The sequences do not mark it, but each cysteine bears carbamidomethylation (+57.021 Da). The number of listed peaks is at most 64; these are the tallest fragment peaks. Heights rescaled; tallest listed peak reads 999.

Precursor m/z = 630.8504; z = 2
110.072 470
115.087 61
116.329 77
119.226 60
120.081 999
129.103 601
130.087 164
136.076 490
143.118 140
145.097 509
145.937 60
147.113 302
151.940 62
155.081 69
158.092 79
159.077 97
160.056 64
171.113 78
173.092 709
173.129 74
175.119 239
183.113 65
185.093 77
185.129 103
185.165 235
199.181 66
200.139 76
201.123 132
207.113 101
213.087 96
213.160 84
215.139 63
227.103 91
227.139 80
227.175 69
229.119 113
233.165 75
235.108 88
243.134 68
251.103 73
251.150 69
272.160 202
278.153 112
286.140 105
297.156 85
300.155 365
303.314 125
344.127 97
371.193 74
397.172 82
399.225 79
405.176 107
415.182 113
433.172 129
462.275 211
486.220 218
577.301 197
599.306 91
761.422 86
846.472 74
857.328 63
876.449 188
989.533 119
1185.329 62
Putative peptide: TAVLDAIDALMK (0.99)
Modifications: none
Elemental formula: C55H97N13O18S
Precursor mass error: +5.3 ppm
Backbone bonds with an ion: 8 of 11
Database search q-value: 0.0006
Species: Mus musculus
Observed mass: 1259.686 Da
What each peak is:
- 129.10: y1-H2O
- 130.09: y1-NH3
- 145.10: a2
- 147.11: y1
- 155.08: b2-H2O
- 173.09: b2
- 272.16: b3
- 278.15: y2
- 300.16: internal LDA
- 371.19: internal AIDA
- 399.23: internal AVLD
- 415.18: internal DAID
- 462.28: y4
- 577.30: y5
- 761.42: y7
- 876.45: y8
- 989.53: y9

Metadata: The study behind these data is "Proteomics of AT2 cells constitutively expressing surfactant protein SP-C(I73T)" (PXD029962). Material from Mus musculus was analysed. Experimental condition: strain: C57BL/6J; material: isolated lung alveolar type 2 cells; genotype: Sftpc I73T knock-in (I73T/CreERT). Cleavage enzyme: trypsin. Measured on Q Exactive HF (HCD).